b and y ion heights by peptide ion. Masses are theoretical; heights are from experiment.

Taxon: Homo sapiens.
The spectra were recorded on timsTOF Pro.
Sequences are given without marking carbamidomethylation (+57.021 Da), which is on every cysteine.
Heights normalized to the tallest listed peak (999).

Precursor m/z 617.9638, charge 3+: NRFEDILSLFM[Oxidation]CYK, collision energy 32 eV
mass=271.1513; y=300; ann=b2
mass=310.1761; y=481; ann=y2
mass=331.6483; y=524; ann=b5++
mass=382.6589; y=524; ann=y5++
mass=444.7323; y=262; ann=b7++
mass=470.2068; y=475; ann=y3
mass=488.2484; y=712; ann=b8++
mass=547.2623; y=175; ann=b4
mass=617.2422; y=487; ann=y4
mass=618.3246; y=556; ann=b10++
mass=662.2892; y=999; ann=b5
mass=764.3106; y=400; ann=y5
mass=775.3734; y=743; ann=b6
mass=791.3700; y=194; ann=y12++
mass=869.4206; y=300; ann=y13++
mass=877.3947; y=250; ann=y6
mass=888.4574; y=375; ann=b7
mass=964.4267; y=468; ann=y7
mass=975.4894; y=293; ann=b8
mass=1088.5735; y=144; ann=b9

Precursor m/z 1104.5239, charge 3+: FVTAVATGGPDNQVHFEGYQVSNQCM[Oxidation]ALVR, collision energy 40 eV
mass=274.1874; y=508; ann=y2
mass=348.1918; y=370; ann=b3
mass=419.2289; y=524; ann=b4
mass=518.2973; y=443; ann=b5
mass=589.3344; y=548; ann=b6
mass=605.3439; y=459; ann=y5
mass=661.3212; y=435; ann=y11++
mass=690.3821; y=999; ann=b7
mass=747.4036; y=185; ann=b8
mass=747.8704; y=653; ann=b15++
mass=765.3746; y=185; ann=y6
mass=804.4250; y=306; ann=b9
mass=893.4332; y=89; ann=y7
mass=1007.4761; y=201; ann=y8
mass=1094.5082; y=201; ann=y9
mass=1153.0479; y=459; ann=b22++
mass=1193.5765; y=427; ann=y10
mass=1254.5734; y=483; ann=y21++
mass=1283.0841; y=451; ann=y22++
mass=1311.5948; y=491; ann=y23++
mass=1321.6351; y=564; ann=y11
mass=1354.1139; y=81; ann=b25++
mass=1362.1187; y=459; ann=y24++
mass=1397.6372; y=193; ann=y25++
mass=1533.2139; y=226; ann=y28++

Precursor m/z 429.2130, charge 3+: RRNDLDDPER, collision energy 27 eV
mass=214.1299; y=249; ann=b3++
mass=271.6433; y=137; ann=b4++
mass=304.1616; y=96; ann=y2
mass=328.1854; y=237; ann=b5++
mass=385.6988; y=110; ann=b6++
mass=401.2143; y=999; ann=y3
mass=430.1932; y=86; ann=y7++
mass=443.2123; y=509; ann=b7++
mass=491.7387; y=184; ann=b8++
mass=516.2413; y=151; ann=y4
mass=542.2794; y=168; ann=b4
mass=556.2599; y=131; ann=b9++
mass=631.2682; y=188; ann=y5
mass=655.3634; y=206; ann=b5
mass=744.3522; y=104; ann=y6
mass=770.3904; y=82; ann=b6
mass=859.3792; y=94; ann=y7
mass=885.4173; y=108; ann=b7

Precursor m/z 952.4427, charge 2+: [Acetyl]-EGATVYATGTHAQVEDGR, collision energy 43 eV
mass=232.1404; y=296; ann=y2
mass=300.1190; y=467; ann=b3
mass=347.1674; y=198; ann=y3
mass=401.1667; y=999; ann=b4
mass=476.2100; y=137; ann=y4
mass=500.2351; y=478; ann=b5
mass=575.2784; y=263; ann=y5
mass=663.2985; y=302; ann=b6
mass=703.3369; y=263; ann=y6
mass=734.3356; y=285; ann=b7
mass=774.3741; y=340; ann=y7
mass=835.3832; y=335; ann=b8
mass=911.4330; y=296; ann=y8
mass=1012.4807; y=236; ann=y9
mass=1069.5021; y=357; ann=y10
mass=1130.5112; y=198; ann=b11
mass=1170.5498; y=192; ann=y11
mass=1241.5869; y=55; ann=y12
mass=1404.6503; y=55; ann=y13

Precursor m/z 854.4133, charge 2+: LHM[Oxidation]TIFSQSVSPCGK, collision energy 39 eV
mass=251.1503; y=234; ann=b2
mass=364.1649; y=542; ann=y3
mass=398.1856; y=988; ann=b3
mass=461.2177; y=967; ann=y4
mass=499.2333; y=850; ann=b4
mass=548.2497; y=999; ann=y5
mass=612.3174; y=595; ann=b5
mass=647.3181; y=106; ann=y6
mass=734.3502; y=404; ann=y7
mass=759.3858; y=266; ann=b6
mass=846.4178; y=468; ann=b7
mass=949.4407; y=340; ann=y9
mass=1096.5092; y=383; ann=y10
mass=1209.5933; y=255; ann=y11
mass=1457.6763; y=298; ann=y13

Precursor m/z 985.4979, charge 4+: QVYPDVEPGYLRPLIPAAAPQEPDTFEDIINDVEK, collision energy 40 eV
mass=228.1343; y=271; ann=b2
mass=375.2238; y=869; ann=y3
mass=391.1976; y=847; ann=b3
mass=490.2508; y=413; ann=y4
mass=604.2937; y=358; ann=y5
mass=611.3035; y=543; ann=y10++
mass=702.3457; y=413; ann=b6
mass=717.3777; y=489; ann=y6
mass=767.8672; y=640; ann=y13++
mass=830.4618; y=793; ann=y7
mass=831.3883; y=391; ann=b7
mass=832.3885; y=956; ann=y14++
mass=870.9696; y=717; ann=b15++
mass=944.9442; y=467; ann=y16++
mass=945.4888; y=228; ann=y8
mass=955.0145; y=999; ann=b17++
mass=980.4627; y=749; ann=y17++
mass=985.4625; y=966; ann=b9
mass=990.5331; y=586; ann=b18++
mass=1015.9813; y=445; ann=y18++
mass=1026.0516; y=554; ann=b19++
mass=1074.5314; y=391; ann=y9
mass=1138.6073; y=467; ann=b21++
mass=1203.1287; y=348; ann=b22++
mass=1213.1104; y=326; ann=y22++
mass=1221.5997; y=109; ann=y10
mass=1437.6744; y=543; ann=y12
mass=1534.7272; y=304; ann=y13

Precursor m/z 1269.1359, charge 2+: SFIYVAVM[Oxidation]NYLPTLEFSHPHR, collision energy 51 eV
mass=312.1779; y=366; ann=y2
mass=409.2306; y=577; ann=y3
mass=511.2551; y=710; ann=b4
mass=546.2896; y=500; ann=y4
mass=610.3235; y=633; ann=b5
mass=633.3216; y=588; ann=y5
mass=681.3607; y=477; ann=b6
mass=780.3900; y=344; ann=y6
mass=780.4291; y=444; ann=b7
mass=1022.5167; y=366; ann=y8
mass=1123.5643; y=322; ann=y9
mass=1204.5707; y=677; ann=b10
mass=1220.6171; y=577; ann=y10
mass=1317.6548; y=999; ann=b11

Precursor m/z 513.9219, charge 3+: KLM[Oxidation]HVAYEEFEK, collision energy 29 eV
mass=276.1554; y=185; ann=y2
mass=313.1782; y=294; ann=b5++
mass=348.6967; y=318; ann=b6++
mass=389.2217; y=209; ann=b3
mass=423.2238; y=671; ann=y3
mass=430.2284; y=274; ann=b7++
mass=458.2083; y=168; ann=y7++
mass=494.7497; y=188; ann=b8++
mass=526.2806; y=999; ann=b4
mass=552.2664; y=441; ann=y4
mass=559.2710; y=178; ann=b9++
mass=576.2720; y=257; ann=y9++
mass=625.3490; y=106; ann=b5
mass=632.8052; y=175; ann=b10++
mass=649.7897; y=140; ann=y10++
mass=681.3090; y=647; ann=y5
mass=696.3862; y=181; ann=b6
mass=844.3723; y=547; ann=y6
mass=859.4495; y=75; ann=b7
mass=915.4094; y=637; ann=y7
mass=988.4921; y=161; ann=b8
mass=1014.4778; y=147; ann=y8
mass=1117.5347; y=92; ann=b9

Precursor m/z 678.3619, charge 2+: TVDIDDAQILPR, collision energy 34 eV
mass=272.1717; y=407; ann=y2
mass=316.1503; y=974; ann=b3
mass=385.2558; y=771; ann=y3
mass=429.2344; y=339; ann=b4
mass=498.3398; y=296; ann=y4
mass=544.2613; y=395; ann=b5
mass=626.3984; y=555; ann=y5
mass=659.2883; y=302; ann=b6
mass=697.4355; y=604; ann=y6
mass=730.3254; y=284; ann=b7
mass=812.4625; y=660; ann=y7
mass=858.3840; y=296; ann=b8
mass=927.4894; y=999; ann=y8
mass=971.4680; y=265; ann=b9
mass=1040.5735; y=296; ann=y9
mass=1155.6005; y=296; ann=y10